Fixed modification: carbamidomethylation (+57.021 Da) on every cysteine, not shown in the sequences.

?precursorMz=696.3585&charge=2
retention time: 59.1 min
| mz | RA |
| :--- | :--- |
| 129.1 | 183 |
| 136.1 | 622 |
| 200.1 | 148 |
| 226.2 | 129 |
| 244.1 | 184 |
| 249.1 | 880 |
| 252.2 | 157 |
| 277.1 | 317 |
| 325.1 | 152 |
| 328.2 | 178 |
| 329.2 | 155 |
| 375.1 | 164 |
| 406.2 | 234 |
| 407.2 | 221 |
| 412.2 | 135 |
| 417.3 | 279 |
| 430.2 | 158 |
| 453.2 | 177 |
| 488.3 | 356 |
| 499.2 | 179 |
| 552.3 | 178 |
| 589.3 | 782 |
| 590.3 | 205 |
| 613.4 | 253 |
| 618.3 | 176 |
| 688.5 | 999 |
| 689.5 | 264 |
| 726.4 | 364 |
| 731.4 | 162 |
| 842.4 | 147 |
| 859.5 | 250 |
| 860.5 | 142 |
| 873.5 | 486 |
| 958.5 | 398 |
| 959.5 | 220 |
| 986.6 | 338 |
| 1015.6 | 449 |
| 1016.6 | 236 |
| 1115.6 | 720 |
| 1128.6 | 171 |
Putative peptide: YIELFLNSCPK(+8.01) (99%)
Calculated monoisotopic mass: 1390.7046 Da
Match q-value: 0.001
From protein: G-rich sequence factor 1 (GRSF1, Q12849)
Species: Homo sapiens
Precursor neutral mass: 1390.702 Da
Order not shown by the fragments: Y1-I2, P10-K11
Peak assignments:
m/z 249.1: a2
m/z 252.2: y2
m/z 277.1: b2
m/z 406.2: b3
m/z 412.2: y3
m/z 499.2: y4
m/z 613.4: y5
m/z 726.4: y6
m/z 873.5: y7
m/z 986.6: y8
m/z 1115.6: y9

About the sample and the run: Derived from Homo sapiens. Experimental condition: strain: HEK293 Flp-In T-REx; material: whole cell lysate; medium: SILAC DMEM high glucose with 10% dialyzed FBS; time: 72 h after siRNA transfection; silac mix: TRABD siRNA versus non-targeting siRNA. The proteins had been digested by trypsin. MS instrument: Orbitrap Ascend | fragmentation: HCD. MS2 resolution: low (0.5 m/z tolerance).